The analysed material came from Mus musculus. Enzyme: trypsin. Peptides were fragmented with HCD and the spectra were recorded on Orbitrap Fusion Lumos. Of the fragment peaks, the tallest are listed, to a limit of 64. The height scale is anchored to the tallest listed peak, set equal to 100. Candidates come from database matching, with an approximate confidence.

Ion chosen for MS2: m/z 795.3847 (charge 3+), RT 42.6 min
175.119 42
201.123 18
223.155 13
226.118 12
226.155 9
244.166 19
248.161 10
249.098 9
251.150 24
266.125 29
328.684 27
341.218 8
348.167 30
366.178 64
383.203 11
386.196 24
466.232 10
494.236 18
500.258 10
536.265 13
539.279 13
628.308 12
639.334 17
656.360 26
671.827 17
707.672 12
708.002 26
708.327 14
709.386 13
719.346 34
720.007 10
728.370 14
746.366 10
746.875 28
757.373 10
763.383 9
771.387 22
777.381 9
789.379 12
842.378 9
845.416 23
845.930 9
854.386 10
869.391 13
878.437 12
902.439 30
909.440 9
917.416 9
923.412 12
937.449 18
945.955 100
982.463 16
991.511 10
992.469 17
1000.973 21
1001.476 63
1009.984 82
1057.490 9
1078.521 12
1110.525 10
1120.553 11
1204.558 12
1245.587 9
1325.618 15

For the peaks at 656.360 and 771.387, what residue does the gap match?
The gap is 115.027, which matches aspartate (D), residue mass 115.027.

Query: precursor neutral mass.
2383.132 Da, the result of (m/z minus 1.00728) times 3.

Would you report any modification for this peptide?
Yes. Present: deamidation on N1.

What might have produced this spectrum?
- N[Deamidated]LHQSNFSLSGAQIDDNNPRR (almost certain)

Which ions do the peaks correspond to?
{"175.12": "y1+", "201.12": "a2+", "223.16": "internal LH-CO", "251.15": "internal LH", "266.13": "internal HQ", "328.68": "y5++", "348.17": "b3-H2O+", "366.18": "b3+", "386.20": "y6++", "494.24": "b4+", "500.26": "y8++", "628.31": "y11++", "639.33": "y5-NH3+", "656.36": "y5+", "671.83": "y12++", "719.35": "y19+++", "728.37": "y13++", "771.39": "y6+", "789.38": "p-H2O+++", "842.38": "b7+", "845.42": "y15++", "869.39": "y7-NH3+", "902.44": "y16++", "937.45": "y17-NH3++", "945.96": "y17++", "982.46": "y8-NH3+", "1000.97": "y18-H2O++", "1001.48": "y18-NH3++", "1009.98": "y18++", "1078.52": "y19++", "1110.53": "y9-NH3+", "1325.62": "y12-NH3+"}